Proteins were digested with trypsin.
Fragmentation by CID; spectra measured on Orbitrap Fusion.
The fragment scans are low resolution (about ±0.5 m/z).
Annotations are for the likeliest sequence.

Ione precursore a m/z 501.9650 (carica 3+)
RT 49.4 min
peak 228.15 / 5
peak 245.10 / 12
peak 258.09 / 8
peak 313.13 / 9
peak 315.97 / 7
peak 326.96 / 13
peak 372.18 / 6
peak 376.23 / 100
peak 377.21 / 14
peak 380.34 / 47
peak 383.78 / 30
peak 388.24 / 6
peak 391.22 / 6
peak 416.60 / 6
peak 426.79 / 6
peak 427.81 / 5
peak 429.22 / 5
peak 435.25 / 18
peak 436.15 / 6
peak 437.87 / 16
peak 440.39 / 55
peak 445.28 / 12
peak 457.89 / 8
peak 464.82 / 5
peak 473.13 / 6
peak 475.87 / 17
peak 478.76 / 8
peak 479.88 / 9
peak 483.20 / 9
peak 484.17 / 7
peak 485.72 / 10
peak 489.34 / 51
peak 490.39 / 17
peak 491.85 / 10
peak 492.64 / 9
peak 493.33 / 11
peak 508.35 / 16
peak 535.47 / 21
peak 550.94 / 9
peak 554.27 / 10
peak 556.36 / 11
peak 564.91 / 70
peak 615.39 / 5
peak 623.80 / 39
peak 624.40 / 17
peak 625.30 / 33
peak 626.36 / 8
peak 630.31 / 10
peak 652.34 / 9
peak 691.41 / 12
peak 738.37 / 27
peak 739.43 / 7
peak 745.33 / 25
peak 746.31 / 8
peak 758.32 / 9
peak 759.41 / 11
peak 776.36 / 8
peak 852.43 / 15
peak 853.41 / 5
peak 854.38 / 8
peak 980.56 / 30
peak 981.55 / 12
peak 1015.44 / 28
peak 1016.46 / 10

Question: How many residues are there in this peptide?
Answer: It has 12 residues.

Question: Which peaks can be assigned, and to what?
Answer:
376.23  y1
564.91  b11²⁺
440.39  y5²⁺
489.34  y2
623.80  y9²⁺
625.30  b7
383.78  y4²⁺
1015.44  b10
738.37  b8
490.39  y2 isotope
475.87  y6²⁺
508.35  b10²⁺
852.43  b9
377.21  y1 isotope
245.10  y2²⁺
1016.46  b10 isotope
554.27  b6
483.20  b5
652.34  y3
313.13  b7²⁺
626.36  b7 isotope
258.09  b3
739.43  b8 isotope
426.79  b9²⁺
853.41  b9 isotope

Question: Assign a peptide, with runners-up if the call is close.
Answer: SGLPQAALNYIK[TMT6plex]
Reliability: confident

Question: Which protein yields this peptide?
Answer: Adenylosuccinate synthetase (purA, P0A7D6), residues 390 to 401.